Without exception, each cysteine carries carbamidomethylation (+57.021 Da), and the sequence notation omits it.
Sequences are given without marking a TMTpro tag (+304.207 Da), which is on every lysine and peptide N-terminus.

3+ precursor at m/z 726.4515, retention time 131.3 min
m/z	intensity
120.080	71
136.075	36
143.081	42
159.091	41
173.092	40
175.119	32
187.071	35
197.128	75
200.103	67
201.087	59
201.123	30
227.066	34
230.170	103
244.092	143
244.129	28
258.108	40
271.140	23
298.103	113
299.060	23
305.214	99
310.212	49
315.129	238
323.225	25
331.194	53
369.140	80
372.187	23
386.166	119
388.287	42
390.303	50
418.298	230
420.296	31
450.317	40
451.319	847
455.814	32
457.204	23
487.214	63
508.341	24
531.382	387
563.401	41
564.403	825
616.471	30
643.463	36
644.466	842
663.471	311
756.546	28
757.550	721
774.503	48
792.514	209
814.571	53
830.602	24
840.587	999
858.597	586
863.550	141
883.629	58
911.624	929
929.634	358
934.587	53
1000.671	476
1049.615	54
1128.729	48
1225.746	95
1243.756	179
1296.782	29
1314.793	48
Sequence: ILLLTAAQDAAEVLK
Conf.: secure
Other contenders: none
Theoretical neutral mass: 2176.3328 Da; Mass error: -0.1 ppm; Intensity explained: 88%; Bonds covered: 14 of 14; Measured neutral mass: 2176.333 Da; Specificity: one end was not made by the enzyme; Residues whose order the peaks leave open: none
Peak annotations:
b_5-H2O	840.587
b_6-H2O	911.624
y_1	451.319
b_3	644.466
y_2	564.403
b_4	757.550
b_5	858.597
b_7	1000.671
b_2	531.382
b_6	929.634
y_3	663.471
int AQD	315.129
b_1	418.298
y_4	792.514
b_9	1243.756
int QD	244.092
y_5	863.550
int AAQD	386.166
whole tag	305.214
b_9-H2O	1225.746
int AQ	200.103
int AE	201.087
y_7	1049.615
y_6	934.587
a_1	390.303
b_8	1128.729
b_10	1314.793
y_4-H2O	774.503
int AA	143.081
int TA	173.092
int DAA	258.108
int DA	187.071
a_3	616.471
b_10-H2O	1296.782
int TAA	244.129
a_5	830.602
int AAQ	271.140
int TAAQ	372.187

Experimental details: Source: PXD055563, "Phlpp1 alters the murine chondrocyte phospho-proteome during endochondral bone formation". Material from Mus musculus was analysed. The sample: material: chondrocytes; extract: total protein (unenriched); fraction: 09. Proteolysis: trypsin. Note that the instrument was Orbitrap Fusion Lumos.